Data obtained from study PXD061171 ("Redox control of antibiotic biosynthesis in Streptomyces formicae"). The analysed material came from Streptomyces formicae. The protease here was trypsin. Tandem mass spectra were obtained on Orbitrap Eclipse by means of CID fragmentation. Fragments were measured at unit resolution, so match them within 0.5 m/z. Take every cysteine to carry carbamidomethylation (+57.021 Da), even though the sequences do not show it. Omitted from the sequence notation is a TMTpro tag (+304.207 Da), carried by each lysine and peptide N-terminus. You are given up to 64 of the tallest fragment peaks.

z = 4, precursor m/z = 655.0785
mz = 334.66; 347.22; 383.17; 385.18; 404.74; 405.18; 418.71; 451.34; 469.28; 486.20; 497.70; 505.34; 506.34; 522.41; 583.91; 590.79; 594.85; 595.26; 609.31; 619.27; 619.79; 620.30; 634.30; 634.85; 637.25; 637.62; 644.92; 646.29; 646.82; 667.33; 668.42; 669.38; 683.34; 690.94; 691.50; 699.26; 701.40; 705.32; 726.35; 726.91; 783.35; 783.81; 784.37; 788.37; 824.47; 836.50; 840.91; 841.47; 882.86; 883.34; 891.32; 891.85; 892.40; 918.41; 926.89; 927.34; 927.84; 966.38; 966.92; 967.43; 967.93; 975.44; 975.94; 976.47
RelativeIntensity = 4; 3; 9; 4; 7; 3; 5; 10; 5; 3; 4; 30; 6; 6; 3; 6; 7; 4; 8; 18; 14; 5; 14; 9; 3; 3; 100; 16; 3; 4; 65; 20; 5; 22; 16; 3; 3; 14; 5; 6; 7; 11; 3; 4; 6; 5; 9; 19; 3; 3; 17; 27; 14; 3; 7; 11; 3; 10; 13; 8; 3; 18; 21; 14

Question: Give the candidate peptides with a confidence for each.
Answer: TVYPATDNALSADADDRPHQR 99%

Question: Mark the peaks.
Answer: 644.92 is y_18-H2O+++; 668.42 is b_3+; 505.34 is b_2+; 891.85 is y_16++; 690.94 is y_12++; 975.94 is y_18++; 669.38 is b_3+ isotope; 634.30 is y_11++; 705.32 is y_19+++; 927.34 is y_17++; 783.81 is y_14++; 840.91 is y_15++; 506.34 is b_2+ isotope; 590.79 is y_10++; 726.35 is y_13++; 836.50 is b_5+